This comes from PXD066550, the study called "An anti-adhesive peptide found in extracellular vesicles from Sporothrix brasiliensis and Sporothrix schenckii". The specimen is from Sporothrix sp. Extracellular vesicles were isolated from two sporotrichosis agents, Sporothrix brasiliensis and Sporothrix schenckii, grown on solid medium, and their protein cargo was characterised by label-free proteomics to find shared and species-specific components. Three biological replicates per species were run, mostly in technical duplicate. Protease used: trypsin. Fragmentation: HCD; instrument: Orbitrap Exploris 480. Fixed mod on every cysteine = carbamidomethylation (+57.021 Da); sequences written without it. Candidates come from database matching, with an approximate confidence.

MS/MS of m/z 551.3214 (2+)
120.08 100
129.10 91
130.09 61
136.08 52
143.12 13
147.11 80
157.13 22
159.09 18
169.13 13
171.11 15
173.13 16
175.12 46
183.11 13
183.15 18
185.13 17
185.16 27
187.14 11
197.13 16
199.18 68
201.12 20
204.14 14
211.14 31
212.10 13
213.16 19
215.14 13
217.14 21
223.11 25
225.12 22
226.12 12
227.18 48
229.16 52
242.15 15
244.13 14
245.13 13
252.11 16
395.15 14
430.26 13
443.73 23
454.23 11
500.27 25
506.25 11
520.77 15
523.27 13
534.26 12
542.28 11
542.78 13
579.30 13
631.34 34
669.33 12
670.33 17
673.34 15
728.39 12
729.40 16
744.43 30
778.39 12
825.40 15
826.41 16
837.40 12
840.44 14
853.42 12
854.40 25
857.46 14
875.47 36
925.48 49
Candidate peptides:
1. LLMLGLDAAGK (confidence 99%)
Precursor error: +1.7 ppm
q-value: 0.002
Measured neutral mass: 1100.628 Da
Residues the ladder does not order: G5-A9
Fragment assignments:
mz,ion
129.10,y1-18
147.11,y1
199.18,a2
130.09,y1-17
227.18,b2
875.47,y9
631.34,y7
744.43,y8
857.46,y9-18
204.14,y2